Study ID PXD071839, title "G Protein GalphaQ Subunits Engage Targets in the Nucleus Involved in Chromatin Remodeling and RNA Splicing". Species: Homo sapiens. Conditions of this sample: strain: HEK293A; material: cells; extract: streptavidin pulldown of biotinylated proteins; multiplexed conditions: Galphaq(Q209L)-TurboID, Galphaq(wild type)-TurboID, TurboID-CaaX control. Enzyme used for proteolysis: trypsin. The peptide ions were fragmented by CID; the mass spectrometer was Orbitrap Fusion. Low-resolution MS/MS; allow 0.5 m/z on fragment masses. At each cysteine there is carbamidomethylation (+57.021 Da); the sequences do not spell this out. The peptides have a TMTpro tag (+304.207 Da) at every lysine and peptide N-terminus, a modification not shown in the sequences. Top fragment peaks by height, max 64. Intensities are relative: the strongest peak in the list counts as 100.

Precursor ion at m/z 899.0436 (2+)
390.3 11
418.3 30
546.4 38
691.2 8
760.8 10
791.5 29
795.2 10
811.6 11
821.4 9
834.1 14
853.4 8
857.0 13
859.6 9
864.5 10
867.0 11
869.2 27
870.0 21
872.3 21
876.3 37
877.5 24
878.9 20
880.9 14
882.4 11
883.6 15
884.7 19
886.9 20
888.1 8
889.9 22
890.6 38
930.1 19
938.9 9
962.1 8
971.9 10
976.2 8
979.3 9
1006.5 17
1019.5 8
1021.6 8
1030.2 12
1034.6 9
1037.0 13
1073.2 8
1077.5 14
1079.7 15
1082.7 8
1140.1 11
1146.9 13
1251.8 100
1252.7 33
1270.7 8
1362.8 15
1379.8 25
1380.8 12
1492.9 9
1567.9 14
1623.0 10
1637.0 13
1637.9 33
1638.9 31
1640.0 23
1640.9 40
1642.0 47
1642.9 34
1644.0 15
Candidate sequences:
#1 LQPSFEALKR	firm
PTMs: only the fixed ones
Calculated monoisotopic mass: 1796.0805 Da
Share of listed intensity explained: 30%
Bonds covered: 5 of 9
Protein: Microtubule-actin cross-linking factor 1, isoforms 6/7 (MACF1, O94854)
Location: 2071-2080
Protein's organism: Homo sapiens
Neutral mass: 1796.073 Da
Assigned peaks:
390.3 11 a1+
418.3 30 b1+
546.4 38 b2+
691.2 8 ?
760.8 10 ?
791.5 29 y4+
795.2 10 ?
811.6 11 ?
821.4 9 ?
834.1 14 ?
853.4 8 ?
857.0 13 ?
859.6 9 ?
864.5 10 ?
867.0 11 ?
869.2 27 ?
870.0 21 ?
872.3 21 ?
876.3 37 ?
877.5 24 ?
878.9 20 ?
880.9 14 ?
882.4 11 ?
883.6 15 ?
884.7 19 ?
886.9 20 ?
888.1 8 ?
889.9 22 prec-H2O++
890.6 38 ?
930.1 19 ?
938.9 9 ?
962.1 8 ?
971.9 10 ?
976.2 8 ?
979.3 9 ?
1006.5 17 b6+
1019.5 8 ?
1021.6 8 ?
1030.2 12 ?
1034.6 9 ?
1037.0 13 ?
1073.2 8 ?
1077.5 14 b7+
1079.7 15 ?
1082.7 8 ?
1140.1 11 ?
1146.9 13 ?
1251.8 100 y8+
1252.7 33 y8+ isotope
1270.7 8 ?
1362.8 15 y9-NH3+
1379.8 25 y9+
1380.8 12 y9+ isotope
1492.9 9 ?
1567.9 14 ?
1623.0 10 b9+
1637.0 13 ?
1637.9 33 ?
1638.9 31 ?
1640.0 23 ?
1640.9 40 ?
1642.0 47 ?
1642.9 34 ?
1644.0 15 ?